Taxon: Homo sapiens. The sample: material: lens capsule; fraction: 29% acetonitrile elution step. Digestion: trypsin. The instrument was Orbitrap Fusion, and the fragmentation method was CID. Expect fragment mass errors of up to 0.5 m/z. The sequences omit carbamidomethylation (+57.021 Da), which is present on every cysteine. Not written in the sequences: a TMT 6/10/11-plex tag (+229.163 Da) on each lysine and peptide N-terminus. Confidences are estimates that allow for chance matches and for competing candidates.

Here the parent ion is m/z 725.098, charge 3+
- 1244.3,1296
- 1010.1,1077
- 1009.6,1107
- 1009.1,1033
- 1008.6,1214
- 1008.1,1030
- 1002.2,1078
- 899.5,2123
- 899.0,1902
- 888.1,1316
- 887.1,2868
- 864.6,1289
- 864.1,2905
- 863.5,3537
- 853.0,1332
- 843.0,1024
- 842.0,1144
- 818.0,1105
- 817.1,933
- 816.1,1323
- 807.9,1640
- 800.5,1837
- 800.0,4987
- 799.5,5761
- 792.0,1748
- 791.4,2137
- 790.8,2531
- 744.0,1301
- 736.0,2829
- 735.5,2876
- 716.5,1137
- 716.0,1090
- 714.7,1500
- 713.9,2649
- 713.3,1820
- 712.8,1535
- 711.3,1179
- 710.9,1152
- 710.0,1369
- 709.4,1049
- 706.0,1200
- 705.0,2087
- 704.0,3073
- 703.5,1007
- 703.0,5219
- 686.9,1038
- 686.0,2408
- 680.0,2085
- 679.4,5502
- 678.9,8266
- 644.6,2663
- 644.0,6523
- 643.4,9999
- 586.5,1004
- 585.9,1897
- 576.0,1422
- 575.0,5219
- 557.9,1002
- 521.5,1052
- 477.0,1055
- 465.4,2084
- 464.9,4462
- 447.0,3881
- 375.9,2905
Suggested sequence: KLNDLEDALQQAK
Chance of being right: 0.99
Not ruled out: none close
Modified residues: only the fixed ones
Elemental formula: C87[13C]12H168N21[15N]3O29
Matched intensity: 46%
Backbone bonds with an ion: 9 of 12
Protein: Keratin, type II cytoskeletal 1 (KRT1, P04264)
Location: 443-455
Species: Homo sapiens
Explained peaks: 375.9 is y1, 447.0 is y2, 464.9 is b4^2, 521.5 is b5^2, 575.0 is y3, 576.0 is y3 isotope, 585.9 is b6^2, 643.4 is b7^2, 678.9 is b8^2, 703.0 is y4, 735.5 is b9^2, 790.8 is b10-18^2, 799.5 is b10^2, 816.1 is y5, 863.5 is b11^2, 887.1 is y6, 888.1 is y6 isotope, 899.5 is b12^2, 1002.2 is y7, 1244.3 is y9